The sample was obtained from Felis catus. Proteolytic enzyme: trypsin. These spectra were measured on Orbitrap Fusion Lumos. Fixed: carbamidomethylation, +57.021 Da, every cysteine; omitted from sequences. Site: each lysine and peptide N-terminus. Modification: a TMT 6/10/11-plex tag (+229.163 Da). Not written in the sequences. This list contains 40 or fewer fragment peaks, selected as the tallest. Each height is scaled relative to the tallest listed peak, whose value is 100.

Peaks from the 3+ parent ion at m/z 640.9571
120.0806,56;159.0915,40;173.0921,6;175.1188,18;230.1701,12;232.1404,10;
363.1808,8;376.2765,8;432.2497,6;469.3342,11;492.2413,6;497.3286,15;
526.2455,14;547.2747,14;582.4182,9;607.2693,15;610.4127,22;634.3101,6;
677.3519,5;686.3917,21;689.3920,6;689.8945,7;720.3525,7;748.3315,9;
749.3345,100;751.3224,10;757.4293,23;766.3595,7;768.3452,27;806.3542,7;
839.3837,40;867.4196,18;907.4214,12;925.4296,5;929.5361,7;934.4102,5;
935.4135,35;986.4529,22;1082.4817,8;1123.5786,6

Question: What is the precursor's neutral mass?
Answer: 1919.849 Da, obtained as 3 × (m/z − 1.00728).

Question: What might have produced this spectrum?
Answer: AMDSDWFAQNYMGR (99%)

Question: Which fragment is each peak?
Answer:
imm(F) 120.0806
imm(W) 159.0915
y1 175.1188
intact tag 230.1701
y2 232.1404
y3 363.1808
b2 432.2497
y4 526.2455
b3 547.2747
b4 634.3101
b5 749.3345
y6-NH3 751.3224
y6 768.3452
y7 839.3837
a6 907.4214
b6 935.4135
y8 986.4529
b7 1082.4817
Probable second peptide in the scan: VVEEAPSIFLDSETR/3 at m/z 641.01, with y4 492.2413, y5 607.2693, b4 686.3917, y6 720.3525, b5 757.4293, y7 867.4196